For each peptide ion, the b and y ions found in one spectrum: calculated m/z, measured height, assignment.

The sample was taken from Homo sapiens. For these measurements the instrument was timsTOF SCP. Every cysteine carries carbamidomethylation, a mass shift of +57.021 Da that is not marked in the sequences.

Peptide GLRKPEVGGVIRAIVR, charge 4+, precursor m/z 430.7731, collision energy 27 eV
<peaks>
* 276.684   28 (b5^2+)
* 327.214   21 (b3)
* 364.250   51 (y6^2+)
* 387.271   56 (y3)
* 442.295   65 (y8^2+)
* 455.309   100 (b4)
* 458.309   17 (y4)
* 470.806   83 (y9^2+)
* 520.340   58 (y10^2+)
* 552.362   62 (b5)
* 584.862   35 (y11^2+)
* 633.388   56 (y12^2+)
* 681.404   24 (b6)
* 780.473   27 (b7)
</peaks>

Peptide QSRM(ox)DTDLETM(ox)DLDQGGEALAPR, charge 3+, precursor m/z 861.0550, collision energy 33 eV
<peaks>
* 260.121   33 (b4^2+)
* 272.172   72 (y2)
* 343.209   100 (y3)
* 449.741   43 (y9^2+)
* 456.293   41 (y4)
* 482.214   78 (b8^2+)
* 519.234   75 (b4)
* 527.330   61 (y5)
* 546.735   80 (b9^2+)
* 597.259   56 (b10^2+)
* 634.261   40 (b5)
* 656.373   26 (y6)
* 670.776   56 (b11^2+)
* 694.827   47 (y13^2+)
* 713.394   31 (y7)
* 770.416   55 (y8)
* 784.832   79 (b13^2+)
* 809.872   67 (y15^2+)
* 842.345   60 (b14^2+)
* 850.336   44 (b7)
* 898.474   68 (y9)
* 906.375   49 (b15^2+)
* 934.885   48 (b16^2+)
* 963.396   41 (b17^2+)
* 963.420   31 (b8)
* 1013.501   19 (y10)
* 1027.917   34 (b18^2+)
* 1092.463   20 (b9)
* 1119.978   10 (b20^2+)
* 1241.612   28 (y12)
</peaks>

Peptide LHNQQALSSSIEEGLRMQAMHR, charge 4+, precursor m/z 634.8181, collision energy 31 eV
<peaks>
* 247.130   27 (b4^2+)
* 251.150   10 (b2)
* 311.159   44 (b5^2+)
* 312.178   19 (y2)
* 346.677   41 (b6^2+)
* 365.193   31 (b3)
* 387.181   4 (y6^2+)
* 403.219   23 (b7^2+)
* 443.218   22 (y3)
* 446.735   21 (b8^2+)
* 465.231   30 (y7^2+)
* 493.252   100 (b4)
* 514.255   25 (y4)
* 521.773   45 (y8^2+)
* 533.767   33 (b10^2+)
* 550.284   47 (y9^2+)
* 614.806   42 (y10^2+)
* 621.310   69 (b5)
* 642.314   13 (y5)
* 654.831   22 (b12^2+)
* 679.327   26 (y11^2+)
* 692.347   72 (b6)
* 719.352   38 (b13^2+)
* 735.869   57 (y12^2+)
* 773.355   22 (y6)
* 779.385   33 (y13^2+)
* 805.432   44 (b7)
* 822.901   30 (y14^2+)
* 866.417   83 (y15^2+)
* 892.464   29 (b8)
* 922.959   27 (y16^2+)
* 1099.561   20 (y9)
</peaks>

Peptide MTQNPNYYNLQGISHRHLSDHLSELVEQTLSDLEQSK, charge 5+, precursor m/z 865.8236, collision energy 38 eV
<peaks>
* 233.095   55 (b2)
* 234.145   71 (y2)
* 361.154   43 (b3)
* 362.203   51 (y3)
* 475.197   48 (b4)
* 491.246   100 (y4)
* 510.764   69 (y9^2+)
* 572.250   26 (b5)
* 574.793   71 (y10^2+)
* 604.330   94 (y5)
* 686.293   34 (b6)
* 719.357   56 (y6)
* 806.389   59 (y7)
* 849.356   54 (b7)
* 853.428   70 (y15^2+)
* 919.473   14 (y8)
* 1020.521   17 (y9)
* 1148.579   24 (y10)
</peaks>

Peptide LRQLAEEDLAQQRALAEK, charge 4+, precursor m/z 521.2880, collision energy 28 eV
<peaks>
* 270.192   35 (b2)
* 276.155   35 (y2)
* 347.193   24 (y3)
* 356.211   30 (b6^2+)
* 398.251   100 (b3)
* 460.277   34 (y4)
* 472.270   84 (y8^2+)
* 478.246   95 (b8^2+)
* 507.788   82 (y9^2+)
* 511.335   26 (b4)
* 564.330   46 (y10^2+)
* 582.372   66 (b5)
* 621.844   55 (y11^2+)
* 686.365   41 (y12^2+)
* 687.415   36 (y6)
* 711.415   31 (b6)
* 750.886   74 (y13^2+)
* 815.473   16 (y7)
* 840.457   28 (b7)
* 868.476   22 (b15^2+)
* 943.532   14 (y8)
* 955.484   45 (b8)
</peaks>

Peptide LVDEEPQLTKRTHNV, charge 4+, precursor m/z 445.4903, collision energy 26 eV
<peaks>
* 457.229   88 (b4)
* 470.236   100 (y4)
* 548.815   60 (y9^2+)
* 597.341   98 (y10^2+)
* 626.337   74 (y5)
* 683.325   100 (b6)
* 726.384   69 (y12^2+)
* 783.897   91 (y13^2+)
* 968.564   84 (y8)
</peaks>

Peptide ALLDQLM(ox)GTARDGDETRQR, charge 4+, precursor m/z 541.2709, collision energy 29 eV
<peaks>
* 280.667   71 (y4^2+)
* 298.213   57 (b3)
* 345.188   67 (y5^2+)
* 431.212   52 (y7^2+)
* 560.326   100 (y4)
* 689.369   54 (y5)
* 754.847   33 (y13^2+)
* 811.389   43 (y14^2+)
</peaks>

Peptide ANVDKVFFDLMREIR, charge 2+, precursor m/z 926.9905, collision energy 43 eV
<peaks>
* 288.203   100 (y2)
* 400.183   24 (b4)
* 417.246   49 (y3)
* 627.346   42 (b6)
* 704.387   26 (y5)
* 774.414   92 (b7)
* 817.471   34 (y6)
* 921.483   18 (b8)
</peaks>

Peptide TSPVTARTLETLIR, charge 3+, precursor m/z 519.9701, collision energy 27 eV
<peaks>
* 401.287   27 (y3)
* 502.335   15 (y4)
* 536.827   56 (y9^2+)
* 557.293   27 (b6)
* 587.351   100 (y10^2+)
* 631.377   30 (y5)
* 636.885   39 (y11^2+)
* 685.412   61 (y12^2+)
* 692.396   47 (b13^2+)
* 728.928   32 (y13^2+)
* 845.509   24 (y7)
* 1173.695   19 (y10)
</peaks>

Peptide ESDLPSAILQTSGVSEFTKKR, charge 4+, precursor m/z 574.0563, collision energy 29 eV
<peaks>
* 217.082   28 (b2)
* 303.214   36 (y2)
* 332.109   30 (b3)
* 340.216   33 (y5^2+)
* 445.193   30 (b4)
* 448.253   58 (y7^2+)
* 526.298   43 (y9^2+)
* 532.357   26 (y4)
* 542.246   28 (b5)
* 569.814   100 (y10^2+)
* 620.338   45 (y11^2+)
* 629.278   6 (b6)
* 679.425   14 (y5)
* 684.367   29 (y12^2+)
* 700.315   28 (b7)
* 813.399   30 (b8)
* 832.970   38 (y15^2+)
* 895.500   18 (y7)
* 1051.589   13 (y9)
</peaks>

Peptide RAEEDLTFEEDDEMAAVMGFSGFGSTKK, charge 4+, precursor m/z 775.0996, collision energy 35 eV
<peaks>
* 357.188   78 (b3)
* 376.255   69 (y3)
* 406.219   75 (y8^2+)
* 486.231   54 (b4)
* 520.309   26 (y5)
* 573.784   100 (y11^2+)
* 601.258   81 (b5)
* 623.318   64 (y12^2+)
* 658.837   53 (y13^2+)
* 667.377   31 (y6)
* 694.356   53 (y14^2+)
* 714.342   64 (b6)
* 724.399   33 (y7)
* 759.876   99 (y15^2+)
* 811.431   41 (y8)
* 815.389   63 (b7)
* 881.911   11 (y17^2+)
* 939.424   14 (y18^2+)
* 962.458   80 (b8)
* 1003.945   100 (y19^2+)
* 1015.521   40 (y10)
* 1068.467   48 (y20^2+)
</peaks>

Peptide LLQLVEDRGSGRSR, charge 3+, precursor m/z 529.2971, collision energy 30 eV
<peaks>
* 262.151   58 (y2)
* 355.234   30 (b3)
* 388.218   78 (y7^2+)
* 418.252   28 (y3)
* 445.731   45 (y8^2+)
* 484.282   45 (b8^2+)
* 510.252   79 (y9^2+)
* 559.787   76 (y10^2+)
* 567.386   40 (b5)
* 616.329   56 (y11^2+)
* 619.327   41 (y6)
* 662.870   8 (b12^2+)
* 680.358   100 (y12^2+)
* 736.900   66 (y13^2+)
* 811.456   9 (b7)
</peaks>

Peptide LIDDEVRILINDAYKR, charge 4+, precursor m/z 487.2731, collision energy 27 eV
<peaks>
* 303.214   33 (y2)
* 326.674   67 (y5^2+)
* 421.224   75 (b7^2+)
* 466.277   78 (y3)
* 537.314   34 (y4)
* 652.341   84 (y5)
* 680.907   81 (y11^2+)
* 745.428   39 (y12^2+)
* 766.384   87 (y6)
* 802.941   63 (y13^2+)
* 841.441   67 (b7)
* 860.455   100 (y14^2+)
* 879.468   64 (y7)
* 954.525   52 (b8)
</peaks>

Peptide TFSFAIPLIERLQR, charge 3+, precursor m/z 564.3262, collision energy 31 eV
<peaks>
* 249.123   32 (b2)
* 416.262   16 (y3)
* 464.290   89 (y7^2+)
* 512.817   100 (y8^2+)
* 572.363   41 (y4)
* 604.877   57 (y10^2+)
* 678.411   47 (y11^2+)
* 701.405   41 (y5)
* 721.928   89 (y12^2+)
* 1024.626   38 (y8)
</peaks>